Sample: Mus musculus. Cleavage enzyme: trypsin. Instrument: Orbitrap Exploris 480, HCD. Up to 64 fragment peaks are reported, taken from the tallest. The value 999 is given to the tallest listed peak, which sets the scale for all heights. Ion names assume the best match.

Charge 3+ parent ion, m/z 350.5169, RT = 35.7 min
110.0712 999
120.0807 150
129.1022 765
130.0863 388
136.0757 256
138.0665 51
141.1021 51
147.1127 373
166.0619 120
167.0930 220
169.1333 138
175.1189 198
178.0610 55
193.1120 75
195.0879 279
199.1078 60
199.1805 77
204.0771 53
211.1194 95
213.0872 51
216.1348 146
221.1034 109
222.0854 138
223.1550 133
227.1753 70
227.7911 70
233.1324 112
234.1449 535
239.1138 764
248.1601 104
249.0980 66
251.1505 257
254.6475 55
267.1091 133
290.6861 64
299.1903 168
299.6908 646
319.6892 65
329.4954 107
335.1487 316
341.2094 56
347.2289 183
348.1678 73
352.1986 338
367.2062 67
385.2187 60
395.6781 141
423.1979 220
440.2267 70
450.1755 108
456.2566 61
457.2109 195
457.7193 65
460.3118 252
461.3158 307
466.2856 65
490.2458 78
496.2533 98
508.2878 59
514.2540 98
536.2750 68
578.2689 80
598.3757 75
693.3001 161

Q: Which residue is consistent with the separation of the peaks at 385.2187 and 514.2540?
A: A gap of 129.0353 fits glutamate (E), residue mass 129.0426.

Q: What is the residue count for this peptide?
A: Number of residues: 9.

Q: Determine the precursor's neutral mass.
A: 1048.529 Da, the result of (m/z minus 1.00728) times 3.

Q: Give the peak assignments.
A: 147.11 (y1 +K); 248.16 (y2 +T); 385.22 (y3 +H); 193.11 (y3++); 514.25 (y4 +E); 251.15 (b2 +HL); 423.20 (b4 +DG); 536.28 (b5 +I); 129.10 (y1-H2O); 130.09 (y1-NH3); 367.21 (y3-H2O); 496.25 (y4-H2O); 348.17 (b3-H2O); 223.16 (a2); 508.29 (a5); 110.07 (immonium H)

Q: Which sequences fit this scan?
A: HLDGIEHTK 0.99